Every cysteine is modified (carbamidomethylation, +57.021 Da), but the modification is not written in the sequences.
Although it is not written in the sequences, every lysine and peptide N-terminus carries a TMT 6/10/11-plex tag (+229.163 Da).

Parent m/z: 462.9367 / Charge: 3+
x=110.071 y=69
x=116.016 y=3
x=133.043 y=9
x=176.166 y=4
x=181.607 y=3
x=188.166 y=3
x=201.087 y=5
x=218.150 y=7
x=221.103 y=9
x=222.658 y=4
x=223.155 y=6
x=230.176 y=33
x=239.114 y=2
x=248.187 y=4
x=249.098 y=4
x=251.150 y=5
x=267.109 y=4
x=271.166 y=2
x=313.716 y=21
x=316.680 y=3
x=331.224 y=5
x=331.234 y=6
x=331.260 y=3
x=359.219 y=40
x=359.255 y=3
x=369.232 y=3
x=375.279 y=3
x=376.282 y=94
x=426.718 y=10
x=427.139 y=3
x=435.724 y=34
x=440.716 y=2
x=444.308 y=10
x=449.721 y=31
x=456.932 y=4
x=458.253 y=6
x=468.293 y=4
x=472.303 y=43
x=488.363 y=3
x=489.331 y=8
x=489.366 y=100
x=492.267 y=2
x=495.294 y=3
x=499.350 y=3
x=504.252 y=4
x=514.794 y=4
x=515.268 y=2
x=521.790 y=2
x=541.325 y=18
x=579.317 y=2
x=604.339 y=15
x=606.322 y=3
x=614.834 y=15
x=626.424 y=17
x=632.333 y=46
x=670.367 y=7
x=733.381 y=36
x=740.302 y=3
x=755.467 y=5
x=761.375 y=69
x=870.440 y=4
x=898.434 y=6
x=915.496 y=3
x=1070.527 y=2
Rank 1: EICEHLK
Confidence: 99%
PTMs: only the fixed ones | Chemical formula: C55[13C]8H105N13[15N]2O17S | Calculated monoisotopic mass: 1385.7743 Da | Explained intensity: 75% | Protein match: Glycerol kinase (glpK, P0A6F4) | Position in protein: 111-117 | Organism: Escherichia coli | Peptide ends: one end was not made by the enzyme | Order not fixed by the main ion series: none
Peaks accounted for:
110.071	imm H
133.043	imm C(cam)
223.155	internal HL-CO
239.114	internal EH-CO
249.098	internal EH-H2O
251.150	internal HL
267.109	internal EH
313.716	y3++
331.224	a1
359.219	b1
359.255	y1-NH3
369.232	y4-H2O++
376.282	y1
440.716	b5-H2O++
444.308	a2
449.721	b5++
456.932	precursor-H2O+++
458.253	y5++
472.303	b2
489.366	y2
514.794	y6++
604.339	a3
626.424	y3
632.333	b3
733.381	a4
755.467	y4
761.375	b4
870.440	a5
898.434	b5
915.496	y5

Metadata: This sample is of Escherichia coli origin. Sample details: strain: DH5-alpha; material: cell lysate digest; medium: LB broth. The protein sample was treated with trypsin for digestion. MS instrument: Orbitrap Fusion | fragmentation: HCD.